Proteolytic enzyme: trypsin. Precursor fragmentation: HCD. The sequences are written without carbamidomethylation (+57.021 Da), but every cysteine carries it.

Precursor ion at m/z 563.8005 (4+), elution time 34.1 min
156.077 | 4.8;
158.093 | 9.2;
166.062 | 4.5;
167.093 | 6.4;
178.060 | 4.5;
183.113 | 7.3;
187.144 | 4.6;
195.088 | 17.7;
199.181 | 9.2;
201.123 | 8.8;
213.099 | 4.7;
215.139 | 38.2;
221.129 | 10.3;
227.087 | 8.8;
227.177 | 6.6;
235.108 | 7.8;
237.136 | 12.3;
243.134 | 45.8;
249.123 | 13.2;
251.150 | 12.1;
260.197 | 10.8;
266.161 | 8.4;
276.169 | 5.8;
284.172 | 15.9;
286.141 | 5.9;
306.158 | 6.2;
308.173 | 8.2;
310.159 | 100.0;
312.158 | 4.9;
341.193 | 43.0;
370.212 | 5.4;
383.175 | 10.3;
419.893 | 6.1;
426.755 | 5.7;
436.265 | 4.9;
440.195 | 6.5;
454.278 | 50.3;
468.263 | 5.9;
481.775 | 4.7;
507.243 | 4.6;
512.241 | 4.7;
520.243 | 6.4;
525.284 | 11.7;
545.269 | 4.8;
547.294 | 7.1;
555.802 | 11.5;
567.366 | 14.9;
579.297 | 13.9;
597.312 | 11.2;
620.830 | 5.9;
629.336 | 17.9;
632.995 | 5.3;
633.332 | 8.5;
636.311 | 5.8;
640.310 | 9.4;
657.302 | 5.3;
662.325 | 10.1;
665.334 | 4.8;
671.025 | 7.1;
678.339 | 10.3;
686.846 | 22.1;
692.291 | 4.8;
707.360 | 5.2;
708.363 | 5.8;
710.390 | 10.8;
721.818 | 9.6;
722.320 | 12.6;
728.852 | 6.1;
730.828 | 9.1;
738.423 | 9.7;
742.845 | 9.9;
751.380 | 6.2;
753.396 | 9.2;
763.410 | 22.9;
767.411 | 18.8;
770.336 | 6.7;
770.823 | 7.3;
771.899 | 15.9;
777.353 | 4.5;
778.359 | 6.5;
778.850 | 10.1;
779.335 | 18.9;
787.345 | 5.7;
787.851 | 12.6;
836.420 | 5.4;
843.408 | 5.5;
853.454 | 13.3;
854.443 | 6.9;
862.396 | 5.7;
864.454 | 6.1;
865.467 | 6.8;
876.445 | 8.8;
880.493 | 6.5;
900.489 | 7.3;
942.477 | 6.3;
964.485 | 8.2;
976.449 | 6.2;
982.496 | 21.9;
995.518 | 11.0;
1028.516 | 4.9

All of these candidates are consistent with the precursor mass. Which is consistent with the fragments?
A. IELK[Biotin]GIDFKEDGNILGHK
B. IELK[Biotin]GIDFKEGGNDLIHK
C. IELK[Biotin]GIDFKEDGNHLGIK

IELK[Biotin]GIDFKEDGNILGHK, candidate A.

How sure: fairly confident, 85%
Ion assignments:
| m/z | ion |
|---|---|
| 284.172 | y2 |
| 341.193 | y3 |
| 454.278 | y4 |
| 567.366 | y5 |
| 738.423 | y7 |
| 853.454 | y8 |
| 982.496 | y9 |
| 555.802 | y10^2+ |
| 629.336 | y11^2+ |
| 419.893 | y11^3+ |
| 686.846 | y12^2+ |
| 771.899 | y14^2+ |
| 632.995 | y15^3+ |
| 243.134 | b2 |
| 710.390 | b4 |
| 767.411 | b5 |
| 880.493 | b6 |
| 995.518 | b7 |
| 843.408 | b13^2+ |
| 266.161 | y2-H2O |
| 436.265 | y4-H2O |
| 836.420 | y8-NH3 |
| 964.485 | y9-H2O |
| 678.339 | y12-NH3^2+ |
| 215.139 | a2 |
| 286.141 | int GID |
| 308.173 | int LGH |
| 520.243 | int DFKE |
| 525.284 | int LK[Biotin]G |
| 640.310 | int K[Biotin]GID |
| 633.332 | y15^3+ isotope |